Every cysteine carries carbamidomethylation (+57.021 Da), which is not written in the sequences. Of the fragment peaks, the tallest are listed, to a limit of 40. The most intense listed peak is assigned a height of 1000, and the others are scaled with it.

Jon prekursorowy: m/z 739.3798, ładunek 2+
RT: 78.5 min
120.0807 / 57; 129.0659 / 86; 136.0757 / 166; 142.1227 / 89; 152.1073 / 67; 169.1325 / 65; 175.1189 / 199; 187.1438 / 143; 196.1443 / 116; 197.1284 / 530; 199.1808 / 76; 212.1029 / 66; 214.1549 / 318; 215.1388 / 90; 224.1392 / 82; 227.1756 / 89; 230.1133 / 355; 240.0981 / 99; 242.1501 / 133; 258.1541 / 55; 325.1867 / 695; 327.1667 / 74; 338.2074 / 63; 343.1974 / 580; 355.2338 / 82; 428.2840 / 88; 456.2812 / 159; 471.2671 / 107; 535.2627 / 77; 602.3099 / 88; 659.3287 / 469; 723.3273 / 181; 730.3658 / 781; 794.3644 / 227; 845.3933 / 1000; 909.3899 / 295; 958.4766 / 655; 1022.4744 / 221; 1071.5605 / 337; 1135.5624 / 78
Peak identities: 845.3933 y8-CH4SO; 730.3658 precursor-H2O++; 325.1867 b3-H2O; 958.4766 y9-CH4SO; 343.1974 b3; 197.1284 b2-H2O; 659.3287 y6-CH4SO; 230.1133 internal TQ; 1071.5605 y10-CH4SO; 214.1549 internal QL-CO; 909.3899 y8; 794.3644 y7; 1022.4744 y9; 175.1189 y1; 723.3273 y6; 456.2812 b4; 187.1438 a2; 242.1501 internal QL; 471.2671 y4-CH4SO; 215.1388 b2; 227.1756 internal LL; 602.3099 y5-CH4SO; 428.2840 a4; 129.0659 internal AG; 355.2338 internal QLL; 1135.5624 y10; 535.2627 y4; 199.1808 internal LL-CO; 212.1029 internal TQ-H2O; 258.1541 y2-CH4SO
Likeliest peptide: LTQLLDAGMNVM(ox)R - 0.85 or LTQLLDAGM(ox)NVMR - 0.10
Bonds covered: 8 of 12
Measured neutral mass: 1476.745 Da

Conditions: Organisms in this study: Candida albicans and Proteus mirabilis HI4320. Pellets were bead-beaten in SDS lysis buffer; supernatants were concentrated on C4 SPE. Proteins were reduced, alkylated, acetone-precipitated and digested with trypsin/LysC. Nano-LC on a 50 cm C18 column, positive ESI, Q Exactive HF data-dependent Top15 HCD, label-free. Sample details: strain: HI4320; medium: KBM cell culture medium; treatment: none (unconditioned medium); time: 5 h. Proteins were proteolysed with trypsin. Mass spectrometer: Q Exactive HF.